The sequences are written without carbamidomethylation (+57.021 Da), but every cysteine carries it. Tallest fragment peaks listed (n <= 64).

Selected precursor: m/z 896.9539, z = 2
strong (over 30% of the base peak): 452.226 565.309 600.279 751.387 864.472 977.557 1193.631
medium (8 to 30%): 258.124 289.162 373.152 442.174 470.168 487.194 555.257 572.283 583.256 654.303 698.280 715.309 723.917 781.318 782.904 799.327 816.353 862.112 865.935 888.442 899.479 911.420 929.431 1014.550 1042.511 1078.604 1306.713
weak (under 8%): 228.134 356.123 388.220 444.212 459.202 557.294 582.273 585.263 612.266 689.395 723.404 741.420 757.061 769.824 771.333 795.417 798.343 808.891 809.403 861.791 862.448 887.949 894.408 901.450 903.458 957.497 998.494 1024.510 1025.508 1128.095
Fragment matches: y5 at 751.39 | y6 at 864.47 | y9 at 1193.63 | b5 at 600.28 | y3 at 452.23 | y4 at 565.31 | y7 at 977.56 | a5 at 572.28 | b5-NH3 at 583.26 | b4 at 487.19 | parent-NH3²⁺ at 888.44 | b6 at 715.31 | y8 at 1078.60 | b8-H2O at 911.42 | b3 at 373.15 | b7 at 816.35 | b4-NH3 at 470.17 | b9 at 1042.51 | b7-NH3 at 799.33 | b6-NH3 at 698.28 | b8 at 929.43 | y2 at 289.16 | b2 at 258.12 | y10 at 1306.71 | b7-H2O at 798.34 | a4 at 459.20 | b9-H2O isotope at 1025.51 | parent-H2O²⁺ at 887.95 | NIDT internal at 444.21 | b9-H2O at 1024.51 | NI internal at 228.13 | b5-H2O at 582.27
ID: WADNIDTIIWLYNR
Probability: 99%
Modified residues: none
Calculated monoisotopic mass: 1791.8944 Da
Error: -0.7 ppm
Cleavages seen: 11 of 13
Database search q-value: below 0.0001
Order not shown by the fragments: W1-A2, N13-R14

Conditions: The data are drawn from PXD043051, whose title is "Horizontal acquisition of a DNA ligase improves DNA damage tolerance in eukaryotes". Material from Adineta vaga was analysed. Sample details: material: whole animal soluble protein extract. Cleavage enzyme: trypsin. Instrument used: timsTOF Pro.